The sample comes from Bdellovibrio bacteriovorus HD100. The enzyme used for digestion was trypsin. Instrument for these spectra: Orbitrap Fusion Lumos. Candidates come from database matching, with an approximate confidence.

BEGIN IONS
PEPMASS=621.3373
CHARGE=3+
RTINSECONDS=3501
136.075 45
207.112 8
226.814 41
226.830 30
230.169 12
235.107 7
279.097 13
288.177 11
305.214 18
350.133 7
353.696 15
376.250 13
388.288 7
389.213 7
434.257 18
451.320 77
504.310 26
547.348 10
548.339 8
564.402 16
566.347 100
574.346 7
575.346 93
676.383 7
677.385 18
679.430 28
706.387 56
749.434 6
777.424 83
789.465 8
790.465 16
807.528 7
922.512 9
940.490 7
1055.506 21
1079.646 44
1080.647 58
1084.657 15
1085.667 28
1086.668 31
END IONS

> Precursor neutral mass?
1860.990 Da, calculated as (m/z − 1.00728) × 3.

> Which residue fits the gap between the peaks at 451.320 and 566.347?
The residue matching the gap of 115.027 is aspartate (D), residue mass 115.027.

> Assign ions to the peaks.
136.075 [Y immonium] | 207.112 [internal AY-CO] | 235.107 [internal AY] | 279.097 [internal YD] | 305.214 [cleaved tag] | 350.133 [internal AYD] | 376.250 [b1+] | 451.320 [y1+] | 504.310 [b2+] | 547.348 [a3+] | 548.339 [y2-H2O+] | 566.347 [y2+] | 575.346 [b3+] | 679.430 [y3+] | 706.387 [b4+] | 749.434 [a5+] | 777.424 [b5+] | 790.465 [y4-NH3+] | 922.512 [y5+] | 940.490 [b6+] | 1055.506 [b7+]

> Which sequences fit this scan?
1) (tmtpro)-AQAMAYDQIDK(tmtpro) (firm, 99%)

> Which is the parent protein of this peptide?
Elongation factor Tu (tuf, Q6MJ00), residues 42 to 52.

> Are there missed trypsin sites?
No.